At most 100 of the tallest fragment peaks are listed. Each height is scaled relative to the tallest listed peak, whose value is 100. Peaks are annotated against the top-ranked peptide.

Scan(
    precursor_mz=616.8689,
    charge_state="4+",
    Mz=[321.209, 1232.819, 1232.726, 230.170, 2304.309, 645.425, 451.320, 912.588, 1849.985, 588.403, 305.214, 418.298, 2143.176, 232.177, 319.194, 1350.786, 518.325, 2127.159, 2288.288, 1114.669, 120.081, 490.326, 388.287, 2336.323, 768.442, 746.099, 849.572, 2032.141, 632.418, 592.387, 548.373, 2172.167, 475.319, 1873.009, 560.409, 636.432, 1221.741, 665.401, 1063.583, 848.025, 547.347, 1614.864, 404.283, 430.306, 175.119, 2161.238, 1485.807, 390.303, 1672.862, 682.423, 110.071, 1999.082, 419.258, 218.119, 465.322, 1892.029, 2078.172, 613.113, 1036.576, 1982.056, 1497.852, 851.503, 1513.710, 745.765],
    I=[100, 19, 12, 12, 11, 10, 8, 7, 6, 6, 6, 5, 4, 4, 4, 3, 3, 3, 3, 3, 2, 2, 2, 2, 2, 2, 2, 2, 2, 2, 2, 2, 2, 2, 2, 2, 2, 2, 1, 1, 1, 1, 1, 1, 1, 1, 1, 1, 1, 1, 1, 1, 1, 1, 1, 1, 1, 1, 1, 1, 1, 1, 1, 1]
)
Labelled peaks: y1 +K(+304.21) = 451.320 | y6 = 1114.669 | y9 +NQE = 1485.807 | y10 +E = 1614.864 | b1 +(+304.21)-L = 418.298 | b3(2+) +K(+304.21)E = 490.326 | b4(2+) +N = 547.347 | b5 +Q = 1221.741 | b6 +E = 1350.786 | b7 +F = 1497.852 | y4-17 = 851.503 | a1 = 390.303 | precursor(2+) = 1232.726 | imm. F = 120.081 | tag ion = 305.214
Best match: (+304.21)-LK(+304.21)ENQEFVNFRK(+304.21)
Assignment confidence: fairly high
PTMs: a TMTpro tag on the N-terminus, a TMTpro tag on K2 and a TMTpro tag on K12
Monoisotopic mass: 2463.4420 Da
Explained intensity: 17%
Backbone bonds with an ion: 8 of 11
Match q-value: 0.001
From protein: Protein NipSnap homolog 2 (Nipsnap2, O55126)
Protein positions: 139-150
Order taken from the database: V8-R11

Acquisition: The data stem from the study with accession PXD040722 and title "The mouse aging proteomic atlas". Sampled organism(s): Mus musculus. Sample conditions: strain: C57BL/6J; genotype: wild type; mixed in run: ages 6, 15, 24 and 30 months. Protease: trypsin. The instrument in this experiment was Orbitrap Fusion Lumos.